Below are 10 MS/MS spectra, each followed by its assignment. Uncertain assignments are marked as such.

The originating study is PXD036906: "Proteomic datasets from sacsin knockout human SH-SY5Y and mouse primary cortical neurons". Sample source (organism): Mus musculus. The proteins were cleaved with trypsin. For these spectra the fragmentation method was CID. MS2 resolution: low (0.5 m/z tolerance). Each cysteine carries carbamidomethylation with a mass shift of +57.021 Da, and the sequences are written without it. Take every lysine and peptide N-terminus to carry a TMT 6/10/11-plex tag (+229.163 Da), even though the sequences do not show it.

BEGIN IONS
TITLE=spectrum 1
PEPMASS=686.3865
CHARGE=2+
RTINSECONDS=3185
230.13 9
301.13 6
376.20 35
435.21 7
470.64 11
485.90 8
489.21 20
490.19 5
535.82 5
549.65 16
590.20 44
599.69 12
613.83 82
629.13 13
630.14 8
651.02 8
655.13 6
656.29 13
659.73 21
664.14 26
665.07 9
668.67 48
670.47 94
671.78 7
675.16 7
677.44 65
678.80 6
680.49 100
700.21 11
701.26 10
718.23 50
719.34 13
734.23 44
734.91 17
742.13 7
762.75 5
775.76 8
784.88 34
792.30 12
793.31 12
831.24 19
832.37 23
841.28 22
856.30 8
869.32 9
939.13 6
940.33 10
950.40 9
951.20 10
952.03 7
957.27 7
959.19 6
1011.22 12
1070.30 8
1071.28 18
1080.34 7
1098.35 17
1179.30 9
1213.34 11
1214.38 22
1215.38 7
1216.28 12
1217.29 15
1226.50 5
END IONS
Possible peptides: no confident match

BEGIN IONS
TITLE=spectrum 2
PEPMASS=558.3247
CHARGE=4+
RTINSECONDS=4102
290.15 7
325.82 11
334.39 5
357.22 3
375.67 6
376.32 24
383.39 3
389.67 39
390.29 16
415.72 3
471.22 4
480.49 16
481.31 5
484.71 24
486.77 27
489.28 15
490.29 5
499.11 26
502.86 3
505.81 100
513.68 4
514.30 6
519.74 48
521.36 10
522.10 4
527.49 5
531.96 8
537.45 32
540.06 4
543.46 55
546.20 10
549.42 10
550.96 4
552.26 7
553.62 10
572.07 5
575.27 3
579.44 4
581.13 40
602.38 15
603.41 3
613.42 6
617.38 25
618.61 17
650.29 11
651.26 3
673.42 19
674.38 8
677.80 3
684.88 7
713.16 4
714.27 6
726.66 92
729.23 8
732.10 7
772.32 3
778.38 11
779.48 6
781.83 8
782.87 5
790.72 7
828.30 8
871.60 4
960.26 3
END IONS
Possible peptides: {"LHVAQPENDSHVALLK with an M+1 precursor": "99%"}
Backbone bonds with an ion: 11 of 15
What each peak is: 290.15 -> b3^2; 325.82 -> b4^2; 376.32 -> y1; 389.67 -> b5^2; 484.71 -> y11^3; 486.77 -> b11^3; 489.28 -> y2; 490.29 -> y2 M+1; 519.74 -> b12^3; 543.46 -> b13^3; 553.62 -> precursor-H2O^4; 579.44 -> b3; 581.13 -> b14^3; 602.38 -> y3; 603.41 -> y3 M+1; 613.42 -> y9^2; 617.38 -> b9^2; 650.29 -> b4; 651.26 -> b4 M+1; 673.42 -> y4; 674.38 -> y4 M+1; 677.80 -> y10^2; 726.66 -> y11^2; 778.38 -> b5; 779.48 -> b5 M+1

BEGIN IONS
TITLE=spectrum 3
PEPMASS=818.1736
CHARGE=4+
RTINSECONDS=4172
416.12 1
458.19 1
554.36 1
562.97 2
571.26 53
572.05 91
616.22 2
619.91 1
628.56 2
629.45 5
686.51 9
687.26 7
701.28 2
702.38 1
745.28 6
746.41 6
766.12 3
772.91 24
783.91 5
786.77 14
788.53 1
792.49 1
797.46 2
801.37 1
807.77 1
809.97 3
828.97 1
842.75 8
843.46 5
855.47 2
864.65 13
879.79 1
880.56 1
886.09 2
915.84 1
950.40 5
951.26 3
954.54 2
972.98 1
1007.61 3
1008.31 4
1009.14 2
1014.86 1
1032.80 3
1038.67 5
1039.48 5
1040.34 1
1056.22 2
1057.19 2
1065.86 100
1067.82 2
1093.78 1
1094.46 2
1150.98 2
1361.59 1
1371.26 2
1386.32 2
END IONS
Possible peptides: {"SGLEEPGKDGDGQTLAN[+0.9840]GLGPVGESNRR": "65%"}
What each peak is: 571.26 -> y11^2; 616.22 -> b4; 686.51 -> b9^2; 745.28 -> b5; 950.40 -> y19^2

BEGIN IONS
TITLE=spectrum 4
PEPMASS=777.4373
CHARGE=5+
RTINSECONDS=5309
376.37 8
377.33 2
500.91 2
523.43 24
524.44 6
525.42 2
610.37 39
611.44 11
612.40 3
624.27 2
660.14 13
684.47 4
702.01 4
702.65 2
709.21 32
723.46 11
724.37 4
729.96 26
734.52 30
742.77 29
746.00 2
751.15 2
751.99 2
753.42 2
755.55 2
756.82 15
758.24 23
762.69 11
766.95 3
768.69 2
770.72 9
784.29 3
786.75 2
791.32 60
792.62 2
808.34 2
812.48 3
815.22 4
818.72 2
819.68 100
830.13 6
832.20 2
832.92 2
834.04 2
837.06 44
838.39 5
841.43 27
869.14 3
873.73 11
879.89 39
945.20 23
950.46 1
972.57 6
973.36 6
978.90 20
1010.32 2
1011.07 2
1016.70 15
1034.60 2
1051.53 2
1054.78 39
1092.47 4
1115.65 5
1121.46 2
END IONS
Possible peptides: {"AGRGETTKPEEGTER[+14.0157]PEPIQPVTLNLSFK": "20%", "AGR[+14.0157]GETTKPEEGTERPEPIQPVTLNLSFK": "10%"}
What each peak is under the best match: 376.37 -> y1; 377.33 -> y1 M+1; 523.43 -> y2; 524.44 -> y2 M+1; 610.37 -> y3; 611.44 -> y3 M+1; 723.46 -> y4; 724.37 -> y4 M+1; 879.89 -> b20^3; 945.20 -> b22^3; 978.90 -> b23^3; 1051.53 -> y7

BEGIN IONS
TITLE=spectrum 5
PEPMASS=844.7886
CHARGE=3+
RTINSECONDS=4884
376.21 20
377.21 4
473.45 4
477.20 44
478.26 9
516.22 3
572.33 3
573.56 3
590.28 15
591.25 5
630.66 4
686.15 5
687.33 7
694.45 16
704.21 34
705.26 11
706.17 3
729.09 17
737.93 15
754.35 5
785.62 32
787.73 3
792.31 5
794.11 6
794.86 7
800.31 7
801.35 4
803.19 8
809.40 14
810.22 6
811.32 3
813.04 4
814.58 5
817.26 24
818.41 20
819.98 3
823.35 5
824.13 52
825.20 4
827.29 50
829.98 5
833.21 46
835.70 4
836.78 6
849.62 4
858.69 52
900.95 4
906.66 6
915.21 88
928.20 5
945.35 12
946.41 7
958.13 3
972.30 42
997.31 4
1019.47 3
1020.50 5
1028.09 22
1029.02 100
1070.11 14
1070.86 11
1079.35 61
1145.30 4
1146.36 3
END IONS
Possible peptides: {"HDM[+15.9949]LAW[+31.9898]INESLQLNLTK": "70%"}
What each peak is: 376.21 -> y1; 377.21 -> y1 M+1; 477.20 -> y2; 478.26 -> y2 M+1; 590.28 -> y3; 591.25 -> y3 M+1; 694.45 -> b9^2; 704.21 -> y4; 705.26 -> y4 M+1; 729.09 -> b10-H2O^2 or b10-NH3^2; 737.93 -> b10^2; 800.31 -> y5-NH3; 801.35 -> y5-NH3 M+1; 817.26 -> y5; 858.69 -> b12^2; 915.21 -> b13^2; 945.35 -> y6; 946.41 -> y6 M+1; 972.30 -> b14^2; 1029.02 -> b15^2; 1070.11 -> b16-H2O^2; 1079.35 -> b16^2

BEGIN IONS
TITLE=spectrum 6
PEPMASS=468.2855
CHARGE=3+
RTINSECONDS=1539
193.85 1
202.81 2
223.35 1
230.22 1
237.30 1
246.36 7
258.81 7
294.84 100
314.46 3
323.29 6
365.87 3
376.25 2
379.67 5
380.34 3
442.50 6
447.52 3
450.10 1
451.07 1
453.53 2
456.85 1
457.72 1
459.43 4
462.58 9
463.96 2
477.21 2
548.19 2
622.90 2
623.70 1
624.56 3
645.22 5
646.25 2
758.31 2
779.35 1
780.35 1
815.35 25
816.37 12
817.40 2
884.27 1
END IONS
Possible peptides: {"RSN[+0.9840]GLPATK": "90%"}
Backbone bonds with an ion: 2 of 8
What each peak is: 294.84 -> b3^2; 462.58 -> precursor-H2O^3; 477.21 -> y2; 815.35 -> y6; 816.37 -> y6 M+1

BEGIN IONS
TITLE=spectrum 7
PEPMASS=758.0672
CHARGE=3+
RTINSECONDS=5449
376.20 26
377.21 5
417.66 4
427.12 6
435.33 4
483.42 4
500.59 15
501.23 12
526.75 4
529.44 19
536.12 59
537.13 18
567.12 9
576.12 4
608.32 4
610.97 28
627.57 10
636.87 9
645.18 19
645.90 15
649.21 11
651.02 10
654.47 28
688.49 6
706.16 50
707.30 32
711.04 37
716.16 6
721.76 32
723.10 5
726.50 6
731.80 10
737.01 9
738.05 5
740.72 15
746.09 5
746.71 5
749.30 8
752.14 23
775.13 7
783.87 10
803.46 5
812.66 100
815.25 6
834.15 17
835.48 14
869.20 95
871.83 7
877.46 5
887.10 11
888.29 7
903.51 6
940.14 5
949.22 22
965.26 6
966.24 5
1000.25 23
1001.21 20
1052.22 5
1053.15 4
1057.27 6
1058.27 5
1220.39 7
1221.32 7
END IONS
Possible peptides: {"GW[+31.9898]APTLIGYSMQGLCK": "85%"}
Backbone bonds with an ion: 11 of 15
What each peak is: 376.20 -> y1; 377.21 -> y1 M+1; 417.66 -> y5^2; 500.59 -> b7^2; 526.75 -> y7^2; 529.44 -> b8^2; 536.12 -> y2; 537.13 -> y2 M+1; 576.12 -> b3; 608.32 -> y8^2; 610.97 -> b9^2; 627.57 -> y9-H2O^2; 636.87 -> y9^2; 645.18 -> b10-H2O^2 or a4; 649.21 -> y3; 654.47 -> b10^2; 706.16 -> y4; 740.72 -> y11-H2O^2; 752.14 -> precursor-H2O^3; 783.87 -> b12^2; 812.66 -> b13^2; 834.15 -> y5; 869.20 -> b14^2 or b6-H2O; 887.10 -> b6; 888.29 -> b6 M+1; 949.22 -> b15^2; 965.26 -> y6; 1000.25 -> b7; 1052.22 -> y7; 1057.27 -> b8; 1058.27 -> b8 M+1; 1220.39 -> b9

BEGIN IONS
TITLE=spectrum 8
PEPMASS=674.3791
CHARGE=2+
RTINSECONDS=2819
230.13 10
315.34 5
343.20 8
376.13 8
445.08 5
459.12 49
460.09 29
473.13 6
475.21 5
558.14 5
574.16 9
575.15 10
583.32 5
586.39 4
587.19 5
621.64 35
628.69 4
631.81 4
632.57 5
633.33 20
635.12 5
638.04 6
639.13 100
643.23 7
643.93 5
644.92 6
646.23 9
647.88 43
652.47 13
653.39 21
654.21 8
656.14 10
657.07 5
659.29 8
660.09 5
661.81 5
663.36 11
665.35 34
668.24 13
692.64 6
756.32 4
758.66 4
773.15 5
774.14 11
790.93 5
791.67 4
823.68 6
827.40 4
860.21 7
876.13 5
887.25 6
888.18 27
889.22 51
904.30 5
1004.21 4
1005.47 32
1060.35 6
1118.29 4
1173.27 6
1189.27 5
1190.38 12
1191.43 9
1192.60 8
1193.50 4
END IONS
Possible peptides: {"ITISEDGNLR with an M+1 precursor": "35%", "LENEQEK": "10%"}
What each peak is under the best match: 343.20 -> b1; 459.12 -> y4; 574.16 -> y5; 888.18 -> b6

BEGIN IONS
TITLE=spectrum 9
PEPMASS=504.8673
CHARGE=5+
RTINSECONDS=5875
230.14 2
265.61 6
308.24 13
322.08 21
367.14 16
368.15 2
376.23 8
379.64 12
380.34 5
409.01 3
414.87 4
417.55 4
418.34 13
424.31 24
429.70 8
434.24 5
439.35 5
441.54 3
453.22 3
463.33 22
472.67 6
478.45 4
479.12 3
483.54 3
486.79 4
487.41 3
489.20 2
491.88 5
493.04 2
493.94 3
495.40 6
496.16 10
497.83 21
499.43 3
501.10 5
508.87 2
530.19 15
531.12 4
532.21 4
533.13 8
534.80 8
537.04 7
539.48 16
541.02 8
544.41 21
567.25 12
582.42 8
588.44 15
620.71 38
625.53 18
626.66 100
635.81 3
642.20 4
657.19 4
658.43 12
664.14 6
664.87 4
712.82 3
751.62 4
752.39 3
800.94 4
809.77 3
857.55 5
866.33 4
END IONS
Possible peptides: {"HYLDFIN[+0.9840]HYANLFHEK": "90%"}
Backbone bonds with an ion: 9 of 15
What each peak is: 322.08 -> b3^2 or y3^2; 367.14 -> b1; 368.15 -> b1 M+1; 376.23 -> y1; 379.64 -> b4^2; 424.31 -> b8^3; 463.33 -> y9^3; 530.19 -> b2; 531.12 -> b2 M+1; 539.48 -> y11^3; 544.41 -> y7^2; 567.25 -> b7^2; 588.44 -> y12^3; 620.71 -> y13-H2O^3; 626.66 -> y13^3 or b8-H2O^2; 642.20 -> y3

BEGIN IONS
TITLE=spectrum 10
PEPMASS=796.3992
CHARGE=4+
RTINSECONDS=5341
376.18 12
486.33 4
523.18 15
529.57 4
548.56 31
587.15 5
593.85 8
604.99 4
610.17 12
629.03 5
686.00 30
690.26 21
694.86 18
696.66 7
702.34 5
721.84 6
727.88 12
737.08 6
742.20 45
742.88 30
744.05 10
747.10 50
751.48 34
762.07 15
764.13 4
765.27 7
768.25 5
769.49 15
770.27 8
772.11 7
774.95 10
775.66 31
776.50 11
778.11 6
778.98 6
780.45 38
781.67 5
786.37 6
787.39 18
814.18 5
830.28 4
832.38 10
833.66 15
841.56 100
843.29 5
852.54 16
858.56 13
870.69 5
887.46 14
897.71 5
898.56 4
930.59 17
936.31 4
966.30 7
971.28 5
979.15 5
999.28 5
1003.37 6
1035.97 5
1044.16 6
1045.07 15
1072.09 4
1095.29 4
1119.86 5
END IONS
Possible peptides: {"SEIANVQSGAN[+0.9840]SLPCSELPCDLSFK": "85%"}
Backbone bonds with an ion: 8 of 24
What each peak is: 376.18 -> y1; 523.18 -> y2; 548.56 -> y7^2; 610.17 -> y3; 686.00 -> b12-H2O^2; 694.86 -> b12^2; 742.20 -> b13-H2O^2; 751.48 -> b13^2; 832.38 -> y12-H2O^2; 841.56 -> y12^2; 843.29 -> b6; 971.28 -> b7